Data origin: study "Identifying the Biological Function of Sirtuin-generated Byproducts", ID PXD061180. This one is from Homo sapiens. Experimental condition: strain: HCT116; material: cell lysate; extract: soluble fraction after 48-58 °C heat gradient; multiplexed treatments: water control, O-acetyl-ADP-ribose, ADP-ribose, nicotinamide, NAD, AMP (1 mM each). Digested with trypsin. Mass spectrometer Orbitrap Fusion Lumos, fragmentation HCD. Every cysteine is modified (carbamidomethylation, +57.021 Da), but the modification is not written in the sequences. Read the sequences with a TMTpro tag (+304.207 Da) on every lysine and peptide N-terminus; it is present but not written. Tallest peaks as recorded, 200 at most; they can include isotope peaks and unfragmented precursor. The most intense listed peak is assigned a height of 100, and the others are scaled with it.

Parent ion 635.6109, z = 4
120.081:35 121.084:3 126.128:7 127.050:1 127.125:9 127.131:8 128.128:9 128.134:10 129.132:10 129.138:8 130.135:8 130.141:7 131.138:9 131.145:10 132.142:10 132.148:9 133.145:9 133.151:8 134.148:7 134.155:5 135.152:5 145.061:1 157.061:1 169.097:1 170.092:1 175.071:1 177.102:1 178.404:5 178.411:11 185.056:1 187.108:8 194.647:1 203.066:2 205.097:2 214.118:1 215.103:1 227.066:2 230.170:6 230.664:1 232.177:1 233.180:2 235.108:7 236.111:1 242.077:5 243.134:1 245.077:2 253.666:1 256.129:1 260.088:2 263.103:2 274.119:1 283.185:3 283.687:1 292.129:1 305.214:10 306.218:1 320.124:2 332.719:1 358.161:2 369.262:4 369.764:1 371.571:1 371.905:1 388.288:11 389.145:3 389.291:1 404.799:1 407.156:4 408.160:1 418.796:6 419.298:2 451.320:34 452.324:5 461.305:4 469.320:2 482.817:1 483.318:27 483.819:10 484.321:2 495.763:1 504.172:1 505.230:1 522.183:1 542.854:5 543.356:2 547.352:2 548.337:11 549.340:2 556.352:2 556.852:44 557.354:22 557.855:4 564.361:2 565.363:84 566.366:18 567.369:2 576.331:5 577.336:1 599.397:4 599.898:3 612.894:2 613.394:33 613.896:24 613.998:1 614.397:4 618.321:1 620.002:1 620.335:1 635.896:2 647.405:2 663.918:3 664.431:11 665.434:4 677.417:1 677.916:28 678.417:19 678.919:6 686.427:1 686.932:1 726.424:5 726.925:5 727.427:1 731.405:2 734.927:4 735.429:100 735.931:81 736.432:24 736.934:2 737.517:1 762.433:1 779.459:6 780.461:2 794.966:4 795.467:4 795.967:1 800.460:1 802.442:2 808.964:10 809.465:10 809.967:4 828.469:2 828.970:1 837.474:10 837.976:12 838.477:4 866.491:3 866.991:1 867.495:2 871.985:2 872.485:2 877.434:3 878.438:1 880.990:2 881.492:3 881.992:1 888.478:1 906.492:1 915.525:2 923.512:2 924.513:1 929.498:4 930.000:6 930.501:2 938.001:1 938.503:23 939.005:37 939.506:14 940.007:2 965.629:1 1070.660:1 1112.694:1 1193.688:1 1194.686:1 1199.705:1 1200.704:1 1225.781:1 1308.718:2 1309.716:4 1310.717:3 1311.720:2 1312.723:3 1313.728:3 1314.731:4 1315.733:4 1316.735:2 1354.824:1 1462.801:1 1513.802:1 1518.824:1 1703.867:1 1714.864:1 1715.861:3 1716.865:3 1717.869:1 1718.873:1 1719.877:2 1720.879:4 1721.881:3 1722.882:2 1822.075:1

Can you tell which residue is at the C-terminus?
K, lysine.

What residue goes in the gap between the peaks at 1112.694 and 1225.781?
The distance between the peaks is 113.087, which fits the residue mass of leucine or isoleucine (L/I), 113.084.

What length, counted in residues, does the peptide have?
Residue count: 14.

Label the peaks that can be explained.
451.320 (y1 +K), 565.363 (y2 +N), 283.185 (y2 2+), 664.431 (y3 +V), 332.719 (y3 2+), 779.459 (y4 +D), 866.491 (y5 +S), 923.512 (y6 +G), 737.517 (b1 +K), 369.262 (b1 2+), 418.796 (b2 2+ +V), 965.629 (b3 +E), 483.318 (b3 2+), 1112.694 (b4 +F), 556.852 (b4 2+), 1225.781 (b5 +L), 613.394 (b5 2+), 1354.824 (b6 +E), 677.916 (b6 2+), 735.429 (b7 2+ +D), 808.964 (b8 2+ +F), 837.474 (b9 2+ +G), 880.990 (b10 2+ +S), 938.503 (b11 2+ +D), 547.352 (y2-H2O), 548.337 (y2-NH3), 647.405 (y3-NH3), 762.433 (y4-NH3), 906.492 (y6-NH3), 726.424 (b7-H2O 2+), 828.469 (b9-H2O 2+), 871.985 (b10-H2O 2+), 929.498 (b11-H2O 2+), 127.050 (GS-H2O internal), 145.061 (GS internal), 175.071 (SD-CO internal), 177.102 (FG-CO internal), 185.056 (SD-H2O internal), 187.108 (DV-CO internal), 203.066 (SD internal), 205.097 (FG internal), 214.118 (VN internal), 215.103 (DV internal), 227.066 (ED-H2O internal), 235.108 (DF-CO internal), 242.077 (GSD-H2O internal), 243.134 (LE internal), 245.077 (ED internal), 260.088 (GSD internal), 263.103 (DF internal), 274.119 (FGS-H2O internal), 292.129 (FGS internal), 320.124 (DFG internal), 358.161 (LED internal), 407.156 (DFGS internal), 505.230 (FLED internal), 120.081 (immonium F), 305.214 (tag ion), 126.128 (tag reporter), 127.125 (tag reporter), 127.131 (tag reporter), 128.128 (tag reporter), 128.134 (tag reporter), 129.132 (tag reporter), 129.138 (tag reporter), 130.135 (tag reporter), 130.141 (tag reporter), 131.138 (tag reporter), 131.145 (tag reporter), 132.142 (tag reporter), 132.148 (tag reporter), 133.145 (tag reporter), 133.151 (tag reporter), 134.148 (tag reporter), 134.155 (tag reporter), 135.152 (tag reporter), 121.084 (immonium F 13C), 236.111 (DF-CO internal 13C), 283.687 (y2 2+ 13C), 306.218 (tag ion 13C), 369.764 (b1 2+ 13C), 408.160 (DFGS internal 13C), 419.298 (b2 2+ 13C), 452.324 (y1 13C), 483.819 (b3 2+ 13C), 484.321 (b3 2+ 13C2), 549.340 (y2-NH3 13C), 557.354 (b4 2+ 13C), 557.855 (b4 2+ 13C2), 566.366 (y2 13C), 567.369 (y2 13C2), 613.896 (b5 2+ 13C), 614.397 (b5 2+ 13C2), 665.434 (y3 13C), 678.417 (b6 2+ 13C), 678.919 (b6 2+ 13C2), 726.925 (b7-H2O 2+ 13C), 727.427 (b7-H2O 2+ 13C2), 735.931 (b7 2+ 13C), 736.432 (b7 2+ 13C2), 736.934 (b7 2+ 13C3), 780.461 (y4 13C), 809.465 (b8 2+ 13C), 809.967 (b8 2+ 13C2), 828.970 (b9-H2O 2+ 13C), 837.976 (b9 2+ 13C), 838.477 (b9 2+ 13C2), 867.495 (y5 13C), 872.485 (b10-H2O 2+ 13C), 881.492 (b10 2+ 13C), 881.992 (b10 2+ 13C2), 924.513 (y6 13C), 930.000 (b11-H2O 2+ 13C), 930.501 (b11-H2O 2+ 13C2), 939.005 (b11 2+ 13C), 939.506 (b11 2+ 13C2), 940.007 (b11 2+ 13C3)

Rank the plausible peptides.
KVEFLEDFGSDVNK (0.99)

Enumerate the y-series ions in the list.
y1, y2, y3, y4, y5 and y6.

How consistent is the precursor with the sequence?
The calculated m/z is 635.6111, so the error is -0.3 ppm.

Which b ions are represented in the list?
b1, b2, b3, b4, b5, b6, b7, b8, b9, b10 and b11.